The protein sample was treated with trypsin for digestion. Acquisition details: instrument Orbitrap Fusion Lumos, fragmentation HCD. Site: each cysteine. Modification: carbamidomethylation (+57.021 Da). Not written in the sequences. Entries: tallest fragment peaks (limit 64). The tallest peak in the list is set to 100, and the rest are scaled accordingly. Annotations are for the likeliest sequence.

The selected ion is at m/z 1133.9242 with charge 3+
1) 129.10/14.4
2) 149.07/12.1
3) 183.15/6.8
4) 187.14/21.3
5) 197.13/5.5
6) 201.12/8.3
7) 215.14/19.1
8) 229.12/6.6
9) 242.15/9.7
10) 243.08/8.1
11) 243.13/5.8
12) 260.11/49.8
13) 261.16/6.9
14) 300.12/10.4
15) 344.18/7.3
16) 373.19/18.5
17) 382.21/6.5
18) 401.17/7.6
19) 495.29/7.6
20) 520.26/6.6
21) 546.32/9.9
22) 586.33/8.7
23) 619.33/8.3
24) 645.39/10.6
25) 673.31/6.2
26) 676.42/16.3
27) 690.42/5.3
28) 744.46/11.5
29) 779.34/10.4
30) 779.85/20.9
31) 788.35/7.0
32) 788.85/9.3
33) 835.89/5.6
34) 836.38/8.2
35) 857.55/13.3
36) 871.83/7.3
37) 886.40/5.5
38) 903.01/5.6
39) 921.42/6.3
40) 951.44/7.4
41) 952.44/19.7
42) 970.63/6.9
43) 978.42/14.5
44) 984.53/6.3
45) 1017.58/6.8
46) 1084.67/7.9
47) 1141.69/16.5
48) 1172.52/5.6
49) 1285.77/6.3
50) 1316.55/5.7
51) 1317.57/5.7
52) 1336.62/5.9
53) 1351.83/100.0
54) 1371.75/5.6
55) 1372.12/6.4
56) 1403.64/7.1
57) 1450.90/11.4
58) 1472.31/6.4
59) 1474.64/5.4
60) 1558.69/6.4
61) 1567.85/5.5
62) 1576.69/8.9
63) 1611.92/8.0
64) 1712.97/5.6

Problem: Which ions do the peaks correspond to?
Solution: 546.32 y5 | 645.39 y6 | 744.46 y7 | 857.55 y8 | 970.63 y9 | 1084.67 y10 | 1141.69 y11 | 1351.83 y13 | 676.42 y13^2+ | 1450.90 y14 | 242.15 b2 | 673.31 b5 | 1172.52 b9 | 1474.64 b13 | 788.35 b14^2+ | 129.10 y1-18 | 779.34 b14-18^2+ | 835.89 b15-18^2+ | 836.38 b15-17^2+ | 886.40 b16-18^2+ | 187.14 int(TL-28) | 197.13 int(VP) | 215.14 int(TL) | 260.11 int(CV) | 382.21 int(PLGN) | 495.29 int(PLGNL) | 788.85 b14^2+ iso1

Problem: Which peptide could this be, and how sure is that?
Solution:
1. LQYMHPLCEGSSATLTCVPLGNLIVVNATLK, probability 0.98

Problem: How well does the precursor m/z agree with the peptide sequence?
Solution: m/z (calc) = 1133.9206; error = +3.2 ppm.

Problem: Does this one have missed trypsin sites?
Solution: It has none.

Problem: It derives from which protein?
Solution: F-box only protein 7 (FBXO7, Q9Y3I1), residues 236 to 266.

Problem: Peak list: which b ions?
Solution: b2, b5, b9, b13 and b14.